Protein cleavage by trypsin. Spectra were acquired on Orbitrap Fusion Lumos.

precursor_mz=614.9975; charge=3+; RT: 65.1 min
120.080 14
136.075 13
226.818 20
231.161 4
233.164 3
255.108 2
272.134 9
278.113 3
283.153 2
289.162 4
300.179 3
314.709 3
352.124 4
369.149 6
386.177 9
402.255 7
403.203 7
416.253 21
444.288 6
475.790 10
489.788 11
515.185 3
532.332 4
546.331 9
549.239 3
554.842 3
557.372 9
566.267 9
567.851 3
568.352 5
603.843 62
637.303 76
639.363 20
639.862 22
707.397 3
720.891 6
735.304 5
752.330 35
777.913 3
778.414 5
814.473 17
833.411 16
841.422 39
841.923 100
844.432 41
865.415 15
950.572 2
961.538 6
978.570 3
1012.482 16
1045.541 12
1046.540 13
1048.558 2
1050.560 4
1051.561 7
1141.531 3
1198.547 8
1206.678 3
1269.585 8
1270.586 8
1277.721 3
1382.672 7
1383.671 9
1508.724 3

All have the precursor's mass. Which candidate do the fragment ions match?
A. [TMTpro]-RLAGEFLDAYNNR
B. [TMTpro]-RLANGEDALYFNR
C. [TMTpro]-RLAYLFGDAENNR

Choice A ([TMTpro]-RLAGEFLDAYNNR).

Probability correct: 99%
Identified fragments: 637.303 -> y5, 603.843 -> b8++, 752.330 -> y6, 639.862 -> b9++ iso1, 416.253 -> b5++, 639.363 -> b9++, 814.473 -> b5-NH3, 1012.482 -> y8, 865.415 -> y7, 120.080 -> F immonium, 136.075 -> Y immonium, 489.788 -> b6++, 566.267 -> y4, 386.177 -> y3-NH3, 1383.671 -> y12 iso1, 546.331 -> b7++, 272.134 -> y2-NH3, 557.372 -> b2-NH3, 1198.547 -> y10, 1270.586 -> y11 iso1, 1269.585 -> y11, 403.203 -> y3, 1382.672 -> y12, 720.891 -> b10++, 961.538 -> b6-NH3, 778.414 -> b11++ iso1, 735.304 -> y6-NH3, 231.161 -> b1++, 289.162 -> y2, 978.570 -> b6, 777.913 -> b11++, 278.113 -> int. YN, 1277.721 -> b9, 314.709 -> b3-NH3++, 549.239 -> y4-NH3, 1141.531 -> y9, 1206.678 -> b8, 950.572 -> a6